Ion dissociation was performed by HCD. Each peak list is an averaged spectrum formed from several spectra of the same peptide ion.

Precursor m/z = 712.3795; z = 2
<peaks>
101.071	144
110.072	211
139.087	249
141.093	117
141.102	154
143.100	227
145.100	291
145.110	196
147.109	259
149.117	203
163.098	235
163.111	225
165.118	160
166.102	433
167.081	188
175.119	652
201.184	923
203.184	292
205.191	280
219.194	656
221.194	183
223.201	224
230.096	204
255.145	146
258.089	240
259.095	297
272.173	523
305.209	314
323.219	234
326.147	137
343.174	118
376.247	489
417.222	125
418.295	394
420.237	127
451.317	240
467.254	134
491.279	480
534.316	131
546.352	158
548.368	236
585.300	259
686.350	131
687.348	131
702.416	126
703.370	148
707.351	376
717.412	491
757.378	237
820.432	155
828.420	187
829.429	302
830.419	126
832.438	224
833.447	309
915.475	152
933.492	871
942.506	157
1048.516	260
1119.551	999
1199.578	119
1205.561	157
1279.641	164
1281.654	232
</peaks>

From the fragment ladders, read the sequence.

Taking the precursor at m/z 712.3795 with its charge of 2+, we get a neutral mass of 1422.744 Da.

In the y series, reading runs from the C-terminus and begins at water plus a proton (19.018):
y1 175.119: +156.101 = R
y 717.412: +542.293 = a gap, left open
y 832.438: +115.026 = D
y 1048.516: +216.078 = tentatively C + L/I, or D + T, or E + S, order unknown
End of the y ladder to MH+: 375.24 = A with the terminal +304.21

b ions in order from the N-terminus, measured from a proton (1.007):
b1 376.247: +375.240 = A with the terminal +304.21
b2 491.279: +115.032 = D
b4 707.351: +216.072 = tentatively D + T, or E + S, order unknown
b5 820.432: +113.081 = L/I

The complement of y 832.438 lies 101.04 from b 491.279: T
The complement of y 175.119 lies 429.21 from b 820.432: a gap, left open

Sequence with mass gaps: [iTRAQ8plex]-ADTDL{429.21}R. L is written for L/I.

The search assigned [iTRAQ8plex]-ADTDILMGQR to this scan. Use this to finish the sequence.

LMGQ weighs 429.205, for the gap of 429.21.
The whole peptide comes to 1422.744 Da, against 1422.744 measured.

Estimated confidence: confident
Peak labels: imm. Q 101.071 | y1 175.119 | cleaved tag 305.209 | y3-NH3 343.174 | b1 376.247 | y8^2 467.254 | b2 491.279 | precursor-H2O^2 703.370 | b4 707.351 | y6 717.412 | b5 820.432 | y7 832.438 | y9 1048.516